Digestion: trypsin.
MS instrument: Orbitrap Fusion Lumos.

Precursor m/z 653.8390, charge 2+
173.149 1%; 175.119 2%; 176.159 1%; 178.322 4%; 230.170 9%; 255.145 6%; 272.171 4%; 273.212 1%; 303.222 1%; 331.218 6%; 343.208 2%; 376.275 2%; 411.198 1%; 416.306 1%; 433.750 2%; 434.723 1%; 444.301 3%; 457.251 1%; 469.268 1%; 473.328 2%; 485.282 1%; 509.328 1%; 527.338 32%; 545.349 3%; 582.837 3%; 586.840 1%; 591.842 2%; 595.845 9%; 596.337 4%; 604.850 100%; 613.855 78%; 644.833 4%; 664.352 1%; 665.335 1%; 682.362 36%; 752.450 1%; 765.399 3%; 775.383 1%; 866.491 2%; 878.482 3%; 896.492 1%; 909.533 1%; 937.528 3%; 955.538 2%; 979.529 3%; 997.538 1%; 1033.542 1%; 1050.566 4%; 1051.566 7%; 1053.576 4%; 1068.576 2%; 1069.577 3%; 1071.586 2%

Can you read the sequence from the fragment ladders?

Precursor neutral mass is 1305.663 Da (m/z 653.8390, charge state 2+).

The y series is read from the C-terminus and starts from water plus a proton (19.018):
y1 175.119: +156.101 = R
y2 272.171: +97.052 = P
y3 343.208: +71.037 = A
y4 457.251: +114.043 = N
y6 682.362: +225.111 = maybe P + Q; order not shown
Spacing between the final y ion and MH+: 624.31 = an unread stretch

The b ions, taken from the N-terminus, build up from a proton (1.007):
b1 331.218: +330.211 = T with the terminal +229.16
b2 444.301: +113.083 = L/I

Between the cleavages of b 444.301 and y 682.362, by the precursor mass: 181.02 = T(+79.97)

These steps get as far as [+229.1629]-TLT[+79.9663]<gap 225.111>NAPR, leaving the gaps open. Each L may be isoleucine.

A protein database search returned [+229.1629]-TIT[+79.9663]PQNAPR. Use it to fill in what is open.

PQ weighs 225.111, for the gap of 225.111.
Whole peptide: calculated 1305.665 Da, measured 1305.663.

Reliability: very strong, 99%
Explained peaks:
175.119: y1
230.170: cleaved tag
255.145: y2-NH3
272.171: y2
303.222: a1
331.218: b1
343.208: y3
411.198: internal-PQNA
416.306: a2
444.301: b2
457.251: y4
527.338: b3-H3PO4
604.850: parent-H3PO4++
644.833: parent-H2O++
665.335: y6-NH3
682.362: y6
752.450: b5-H3PO4
765.399: y7-H3PO4
866.491: b6-H3PO4
878.482: y8-H3PO4
937.528: b7-H3PO4